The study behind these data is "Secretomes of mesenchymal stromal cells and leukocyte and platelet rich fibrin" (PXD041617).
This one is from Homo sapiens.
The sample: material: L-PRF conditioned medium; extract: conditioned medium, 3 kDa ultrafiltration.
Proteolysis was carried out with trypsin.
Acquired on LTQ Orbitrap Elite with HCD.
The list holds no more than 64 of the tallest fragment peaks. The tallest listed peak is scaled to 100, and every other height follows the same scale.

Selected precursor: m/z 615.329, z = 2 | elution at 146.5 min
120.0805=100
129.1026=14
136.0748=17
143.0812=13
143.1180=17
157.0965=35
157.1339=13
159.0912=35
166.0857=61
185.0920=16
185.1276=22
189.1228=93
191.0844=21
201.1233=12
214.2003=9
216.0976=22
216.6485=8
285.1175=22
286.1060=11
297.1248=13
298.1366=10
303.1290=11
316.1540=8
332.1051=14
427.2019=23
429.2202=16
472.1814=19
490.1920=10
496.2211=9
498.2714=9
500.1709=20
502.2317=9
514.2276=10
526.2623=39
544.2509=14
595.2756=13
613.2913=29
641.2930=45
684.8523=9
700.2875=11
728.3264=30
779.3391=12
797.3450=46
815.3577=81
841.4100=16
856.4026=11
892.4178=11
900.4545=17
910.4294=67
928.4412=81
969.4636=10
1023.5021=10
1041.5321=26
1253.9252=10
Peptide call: SPPTMVDSLLAV
Confidence: very strong
Formula: C54H92N12O18S
Matched intensity: 47%
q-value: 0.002
Protein's organism: Homo sapiens
Peptide ends: one end was not made by the enzyme
Order not fixed by the main ion series: S1-P2, P3-M5, V6-D7, A11-V12
Peak identities: 157.0965 a2, 157.1339 internal LA-28, 185.0920 b2, 185.1276 internal LA, 189.1228 y2, 201.1233 internal SL, 427.2019 internal PPTM, 496.2211 b5-18, 514.2276 b5, 641.2930 internal PPTMVD, 728.3264 b7, 797.3450 b8-18, 815.3577 b8, 910.4294 b9-18, 928.4412 b9, 1041.5321 b10